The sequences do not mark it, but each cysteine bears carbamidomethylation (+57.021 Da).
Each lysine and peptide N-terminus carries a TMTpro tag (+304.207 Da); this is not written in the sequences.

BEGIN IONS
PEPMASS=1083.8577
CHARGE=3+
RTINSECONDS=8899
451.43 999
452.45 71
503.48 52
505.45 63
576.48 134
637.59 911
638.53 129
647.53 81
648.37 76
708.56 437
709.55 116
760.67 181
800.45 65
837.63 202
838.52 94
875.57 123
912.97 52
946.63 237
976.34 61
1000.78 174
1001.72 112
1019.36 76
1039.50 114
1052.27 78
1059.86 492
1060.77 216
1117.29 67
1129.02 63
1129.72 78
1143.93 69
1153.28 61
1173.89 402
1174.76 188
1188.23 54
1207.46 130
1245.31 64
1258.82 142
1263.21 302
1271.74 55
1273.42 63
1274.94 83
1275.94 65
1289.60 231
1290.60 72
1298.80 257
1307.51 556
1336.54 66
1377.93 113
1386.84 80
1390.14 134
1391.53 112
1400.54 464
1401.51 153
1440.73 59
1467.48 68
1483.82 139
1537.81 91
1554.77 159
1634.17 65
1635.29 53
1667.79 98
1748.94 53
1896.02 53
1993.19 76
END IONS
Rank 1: SLAALDALNTDDENDEEEYEAWK
Confidence: 99%
Lower-ranked matches: nothing close
Chemical formula: C128[13C]14H215N29[15N]4O53; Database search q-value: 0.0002; Protein: Microfibrillar-associated protein 1 (MFAP1, P55081); Position in protein: 258-280; Neutral mass: 3248.551 Da; Order taken from the database: S1-L2, D11-E13, N14-E16
Fragment annotation: 451.43 -> y1, 637.59 -> y2, 1307.51 -> b21++, 1059.86 -> b8, 1400.54 -> b22++, 708.56 -> y3, 1173.89 -> b9, 946.63 -> b7, 1060.77 -> b8 iso1, 837.63 -> y4, 1174.76 -> b9 iso1, 760.67 -> b5, 1000.78 -> y5, 1258.82 -> y7, 576.48 -> b3, 1207.46 -> b19++, 638.53 -> y2 iso1, 875.57 -> b6, 709.55 -> y3 iso1, 1001.72 -> y5 iso1, 1391.53 -> b22-H2O++, 838.52 -> y4 iso1, 1274.94 -> b10, 647.53 -> b4, 1052.27 -> b17-H2O++, 1129.72 -> y6, 452.45 -> y1 iso1, 1634.17 -> b13, 1275.94 -> b10 iso1, 505.45 -> b2, 1271.74 -> b20++, 1188.23 -> y17++, 1635.29 -> b13 iso1

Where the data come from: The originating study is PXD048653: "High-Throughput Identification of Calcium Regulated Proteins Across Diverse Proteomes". Biological source: Homo sapiens. Sample details: strain: HEK293T; material: cell lysate, soluble fraction after heating; treatment: thermal gradient 42-62 °C (PISA). The digestion used trypsin. Instrument: Orbitrap Eclipse (fragmentation by CID). Fragment masses are of low resolution, good to about 0.5 m/z.